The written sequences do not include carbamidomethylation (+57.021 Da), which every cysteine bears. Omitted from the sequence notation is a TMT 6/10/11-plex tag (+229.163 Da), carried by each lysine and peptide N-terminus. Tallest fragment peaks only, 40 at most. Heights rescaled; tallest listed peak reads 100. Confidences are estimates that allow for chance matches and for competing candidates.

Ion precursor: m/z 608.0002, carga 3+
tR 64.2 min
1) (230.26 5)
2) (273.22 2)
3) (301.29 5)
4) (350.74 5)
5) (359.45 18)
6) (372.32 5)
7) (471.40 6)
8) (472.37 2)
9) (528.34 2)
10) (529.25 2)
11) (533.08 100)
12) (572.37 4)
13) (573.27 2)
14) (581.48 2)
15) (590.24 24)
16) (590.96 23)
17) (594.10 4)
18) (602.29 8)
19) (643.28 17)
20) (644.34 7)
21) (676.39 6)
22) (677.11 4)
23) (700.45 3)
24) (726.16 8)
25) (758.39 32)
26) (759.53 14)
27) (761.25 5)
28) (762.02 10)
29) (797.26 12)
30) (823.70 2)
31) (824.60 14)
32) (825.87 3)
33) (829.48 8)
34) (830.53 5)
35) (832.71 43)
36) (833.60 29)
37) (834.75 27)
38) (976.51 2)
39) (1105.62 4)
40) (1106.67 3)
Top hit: AAVGDDAFEQGKR [0.99]
Modifications: only the fixed ones; Calculated monoisotopic mass: 1820.9787 Da; Intensity explained: 63%; Cleavages seen: 10 of 12; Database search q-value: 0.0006; Protein match: Glycoside-Pentoside-Hexuronide:Cation Symporter (MFS) (PAPYR_945, A0ABQ8UY63); Observed mass: 1820.979 Da; Residues the ladder does not order: Q10-K12
Annotation: 273.22 = a1; 301.29 = b1; 359.45 = y4 2+; 372.32 = b2; 471.40 = b3; 472.37 = b3 iso1; 528.34 = b4; 533.08 = y7 2+; 572.37 = y3-NH3; 573.27 = y3-NH3 iso1; 581.48 = y8-H2O 2+; 590.24 = y8 2+; 602.29 = precursor-H2O 3+; 643.28 = b5; 644.34 = b5 iso1; 676.39 = y10 2+; 700.45 = y4-NH3; 726.16 = y11 2+; 758.39 = b6; 759.53 = b6 iso1; 824.60 = b12 2+; 829.48 = b7; 830.53 = b7 iso1; 976.51 = b8; 1105.62 = b9; 1106.67 = b9 iso1

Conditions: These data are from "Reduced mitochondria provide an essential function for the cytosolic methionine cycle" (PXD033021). The sample was obtained from Paratrimastix pyriformis. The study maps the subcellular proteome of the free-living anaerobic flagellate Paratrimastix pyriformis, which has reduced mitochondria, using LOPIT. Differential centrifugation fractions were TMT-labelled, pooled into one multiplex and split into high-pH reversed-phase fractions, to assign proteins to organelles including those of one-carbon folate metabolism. The digestion used trypsin. Spectra from Orbitrap Fusion, fragmentation method CID. The fragment scans are low resolution (about ±0.5 m/z).